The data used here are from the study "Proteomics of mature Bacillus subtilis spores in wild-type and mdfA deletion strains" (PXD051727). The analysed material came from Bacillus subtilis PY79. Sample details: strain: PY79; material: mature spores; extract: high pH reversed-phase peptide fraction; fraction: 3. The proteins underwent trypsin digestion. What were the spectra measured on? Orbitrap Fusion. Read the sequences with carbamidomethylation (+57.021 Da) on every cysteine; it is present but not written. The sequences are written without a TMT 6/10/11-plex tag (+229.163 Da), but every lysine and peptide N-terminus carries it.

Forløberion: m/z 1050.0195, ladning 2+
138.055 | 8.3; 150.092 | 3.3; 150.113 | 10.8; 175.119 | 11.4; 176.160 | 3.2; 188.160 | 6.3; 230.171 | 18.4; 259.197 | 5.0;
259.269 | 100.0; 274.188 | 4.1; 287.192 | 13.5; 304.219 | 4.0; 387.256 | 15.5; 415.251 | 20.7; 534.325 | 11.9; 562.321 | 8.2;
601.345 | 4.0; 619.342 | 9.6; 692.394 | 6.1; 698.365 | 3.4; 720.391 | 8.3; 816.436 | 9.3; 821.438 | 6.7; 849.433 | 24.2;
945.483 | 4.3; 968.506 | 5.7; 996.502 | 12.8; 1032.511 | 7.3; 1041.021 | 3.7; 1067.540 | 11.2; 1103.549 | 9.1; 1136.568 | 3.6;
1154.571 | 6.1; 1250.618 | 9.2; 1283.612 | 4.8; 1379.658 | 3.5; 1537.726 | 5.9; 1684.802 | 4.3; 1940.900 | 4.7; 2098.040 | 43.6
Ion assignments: y1 +R (175.119), y2 +V (274.188), y5 +AQQ (601.345), y7 +TN (816.436), y8 +E (945.483), y9 +S (1032.511), y10 +A (1103.549), y11 +F (1250.618), y12 +E (1379.658), y14 +GT (1537.726), y15 +F (1684.802), b1 +G (287.192), b2 +Q (415.251), b3 +F (562.321), b4 +G (619.342), b5 +T (720.391), b6 +E (849.433), b7 +F (996.502), b8 +A (1067.540), b9 +S (1154.571), b10 +E (1283.612), y6-NH3 (698.365), b9-H2O (1136.568), a1 (259.197), a2 (387.256), a3 (534.325), a5 (692.394), a6 (821.438), a7 (968.506), prec-H2O²⁺ (1041.021), whole tag (230.171)
Best match: GQFGTEFASETNAQQVR - 0.99
Calculated monoisotopic mass: 2098.0282 Da
Intensity explained: 60%
Backbone bonds with an ion: 13 of 16
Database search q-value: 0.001
Taxon: Bacillus subtilis
Precursor neutral mass: 2098.024 Da
Peptide ends: one end was not made by the enzyme